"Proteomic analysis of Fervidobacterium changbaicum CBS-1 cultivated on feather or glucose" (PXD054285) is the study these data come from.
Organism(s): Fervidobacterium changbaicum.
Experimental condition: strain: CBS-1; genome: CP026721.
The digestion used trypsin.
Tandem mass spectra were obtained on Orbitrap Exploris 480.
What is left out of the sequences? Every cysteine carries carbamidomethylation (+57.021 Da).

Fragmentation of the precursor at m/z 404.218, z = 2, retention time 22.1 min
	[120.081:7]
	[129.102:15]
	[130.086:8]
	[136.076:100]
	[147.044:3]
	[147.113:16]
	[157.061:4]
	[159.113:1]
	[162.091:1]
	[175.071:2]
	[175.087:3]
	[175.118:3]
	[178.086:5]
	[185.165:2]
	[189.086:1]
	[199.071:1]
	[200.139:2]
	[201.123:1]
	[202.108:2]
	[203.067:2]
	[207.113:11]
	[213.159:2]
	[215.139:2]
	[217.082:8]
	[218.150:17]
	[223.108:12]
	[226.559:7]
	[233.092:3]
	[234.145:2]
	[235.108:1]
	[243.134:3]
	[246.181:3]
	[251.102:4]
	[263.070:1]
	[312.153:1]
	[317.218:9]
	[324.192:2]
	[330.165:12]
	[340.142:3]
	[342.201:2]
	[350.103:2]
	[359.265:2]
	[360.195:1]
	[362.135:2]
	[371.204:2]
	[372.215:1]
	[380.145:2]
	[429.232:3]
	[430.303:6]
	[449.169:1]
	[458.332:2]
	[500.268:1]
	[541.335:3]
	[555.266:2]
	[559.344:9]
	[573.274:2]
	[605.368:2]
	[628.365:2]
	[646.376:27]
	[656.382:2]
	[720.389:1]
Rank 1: SDM[Oxidation]VLVK
Match probability: 90%
Competing matches: none
Calculated monoisotopic mass: 806.4208 Da | Protein's organism: Fervidobacterium changbaicum | Neutral mass: 806.421 Da | Specificity: one end was not made by the enzyme | Residues whose order the peaks leave open: none
Fragment ions: 147.113 is y(1), 246.181 is y(2), 359.265 is y(3), 458.332 is y(4), 605.368 is y(5), 720.389 is y(6), 203.067 is b(2), 350.103 is b(3), 449.169 is b(4), 129.102 is y(1)-H2O, 130.086 is y(1)-NH3, 175.071 is a(2)